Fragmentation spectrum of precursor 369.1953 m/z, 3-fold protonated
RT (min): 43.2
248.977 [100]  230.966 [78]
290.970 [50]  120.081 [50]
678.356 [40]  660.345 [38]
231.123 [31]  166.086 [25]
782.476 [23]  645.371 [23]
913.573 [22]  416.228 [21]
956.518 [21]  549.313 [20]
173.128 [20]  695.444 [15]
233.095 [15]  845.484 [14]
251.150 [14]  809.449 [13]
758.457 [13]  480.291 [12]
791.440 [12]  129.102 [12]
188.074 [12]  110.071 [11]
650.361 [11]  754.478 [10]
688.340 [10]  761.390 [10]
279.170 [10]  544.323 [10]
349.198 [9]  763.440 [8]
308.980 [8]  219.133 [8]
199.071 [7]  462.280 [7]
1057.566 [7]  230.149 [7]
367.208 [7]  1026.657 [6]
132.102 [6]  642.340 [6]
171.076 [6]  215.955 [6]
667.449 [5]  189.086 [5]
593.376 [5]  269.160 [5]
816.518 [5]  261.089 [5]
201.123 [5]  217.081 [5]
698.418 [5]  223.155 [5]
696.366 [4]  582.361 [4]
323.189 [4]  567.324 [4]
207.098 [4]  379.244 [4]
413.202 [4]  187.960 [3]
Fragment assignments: 166.086: y1 +F | 279.170: y2 +L | 416.228: y3 +H | 544.323: y4 +K | 645.371: y5 +T | 323.189: y5^2+ | 758.457: y6 +L | 845.484: y7 +S | 261.089: b2 +ME | 956.518: y8-H2O | 233.095: a2 | 349.198: internal TKH-H2O | 367.208: internal TKH | 379.244: internal KHL | 480.291: internal LTKH | 110.071: H immonium | 120.081: F immonium
Top hit: MESLTKHLF, very high, 99%
Mass error: +0.3 ppm; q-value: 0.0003; Organism: Homo sapiens

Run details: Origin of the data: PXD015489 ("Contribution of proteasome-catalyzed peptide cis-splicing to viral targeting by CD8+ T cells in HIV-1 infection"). The material is from Homo sapiens. The study asks whether proteasome-catalyzed peptide cis-splicing generates HLA class I-bound HIV-1 epitopes on infected cells. HLA-I peptides were immunoprecipitated from HIV-1-infected and uninfected human cell lines (C8166 T cells and CD4.221 single HLA allele transfectants) and sequenced de novo by LC-MS/MS to find spliced viral peptides. Sample details: strain: C8166; material: T cell line cells; treatment: HIV-1 IIIB infection; extract: HLA class I-bound peptides (W6/32 immunoprecipitation). A protease was not used on the sample before the peptides were measured. Instrument | Orbitrap Fusion Lumos.